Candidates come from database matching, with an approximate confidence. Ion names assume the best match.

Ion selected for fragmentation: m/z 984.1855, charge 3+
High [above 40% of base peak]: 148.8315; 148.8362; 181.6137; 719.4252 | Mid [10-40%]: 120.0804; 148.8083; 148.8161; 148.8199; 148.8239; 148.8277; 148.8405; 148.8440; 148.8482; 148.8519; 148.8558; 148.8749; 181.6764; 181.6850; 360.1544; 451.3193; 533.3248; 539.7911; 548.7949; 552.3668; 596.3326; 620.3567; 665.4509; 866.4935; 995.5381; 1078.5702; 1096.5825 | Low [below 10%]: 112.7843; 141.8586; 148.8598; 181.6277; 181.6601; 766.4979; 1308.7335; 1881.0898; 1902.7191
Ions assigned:
- 451.32: y1 +K(tmtpro)
- 552.37: y2 +T
- 665.45: y3 +L
- 766.50: y4 +T
- 533.32: b2 +(tmtpro)-VE
- 620.36: b3 +S
- 719.43: b4 +V
- 866.49: b5 +F
- 995.54: b6 +E
- 1096.58: b7 +T
- 1308.73: b9 +LV
- 1078.57: b7-18
- 120.08: F immonium
Candidate peptides: {"(tmtpro)-VESVFETLVEDSAEEESTLTK(tmtpro)": "very likely, 90%"}
Theoretical neutral mass: 2949.5203 Da
Error: +4.9 ppm
Explained intensity: 30%
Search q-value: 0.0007
Protein match: Hypoxia up-regulated protein 1 (HYOU1, Q9Y4L1)
Location: 556-576

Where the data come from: This sample is of Homo sapiens origin. The peptides come from proteins digested with trypsin. Note that the data were acquired on Orbitrap Eclipse with HCD fragmentation.